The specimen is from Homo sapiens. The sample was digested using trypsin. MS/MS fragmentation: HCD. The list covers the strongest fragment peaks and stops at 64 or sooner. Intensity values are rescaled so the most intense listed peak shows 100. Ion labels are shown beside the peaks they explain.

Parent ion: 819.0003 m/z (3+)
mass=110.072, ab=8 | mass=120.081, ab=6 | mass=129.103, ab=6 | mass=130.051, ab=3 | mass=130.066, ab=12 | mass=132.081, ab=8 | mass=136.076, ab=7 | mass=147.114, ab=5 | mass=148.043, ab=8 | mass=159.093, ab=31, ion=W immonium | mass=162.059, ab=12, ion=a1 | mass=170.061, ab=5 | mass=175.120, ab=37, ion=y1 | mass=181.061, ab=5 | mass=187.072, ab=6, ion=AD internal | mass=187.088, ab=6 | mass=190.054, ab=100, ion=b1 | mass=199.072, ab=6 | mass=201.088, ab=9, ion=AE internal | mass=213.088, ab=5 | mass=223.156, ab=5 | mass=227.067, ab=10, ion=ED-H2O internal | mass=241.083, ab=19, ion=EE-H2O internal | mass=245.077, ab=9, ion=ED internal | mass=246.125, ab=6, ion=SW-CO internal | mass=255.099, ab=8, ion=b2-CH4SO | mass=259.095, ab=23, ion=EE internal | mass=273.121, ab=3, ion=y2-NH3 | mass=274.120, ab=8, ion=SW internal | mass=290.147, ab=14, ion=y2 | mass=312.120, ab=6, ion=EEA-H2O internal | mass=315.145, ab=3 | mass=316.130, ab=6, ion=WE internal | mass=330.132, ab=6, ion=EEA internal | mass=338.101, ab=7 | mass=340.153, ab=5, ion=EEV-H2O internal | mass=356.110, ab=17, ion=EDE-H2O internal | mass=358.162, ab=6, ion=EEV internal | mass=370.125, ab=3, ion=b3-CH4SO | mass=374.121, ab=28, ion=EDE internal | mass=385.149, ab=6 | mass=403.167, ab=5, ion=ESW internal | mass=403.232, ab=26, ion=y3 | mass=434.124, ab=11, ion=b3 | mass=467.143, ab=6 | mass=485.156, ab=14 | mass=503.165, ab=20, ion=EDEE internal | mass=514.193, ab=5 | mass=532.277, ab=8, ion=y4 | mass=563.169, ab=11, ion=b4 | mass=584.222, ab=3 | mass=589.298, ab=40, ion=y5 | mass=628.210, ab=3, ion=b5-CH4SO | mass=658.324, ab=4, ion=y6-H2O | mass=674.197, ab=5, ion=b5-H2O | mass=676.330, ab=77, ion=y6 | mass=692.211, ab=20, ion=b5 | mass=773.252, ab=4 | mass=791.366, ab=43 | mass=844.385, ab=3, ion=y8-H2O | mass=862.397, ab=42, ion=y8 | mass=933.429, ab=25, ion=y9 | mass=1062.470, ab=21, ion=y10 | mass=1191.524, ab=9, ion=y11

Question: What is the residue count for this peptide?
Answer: It contains 21 residues.

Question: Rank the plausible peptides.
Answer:
1. (ac)-M(ox)EDEEVAESWEEAADSGEIDR - 0.99

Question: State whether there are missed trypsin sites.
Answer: No.

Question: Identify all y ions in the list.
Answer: y1, y2, y3, y4, y5, y6, y8, y9, y10 and y11.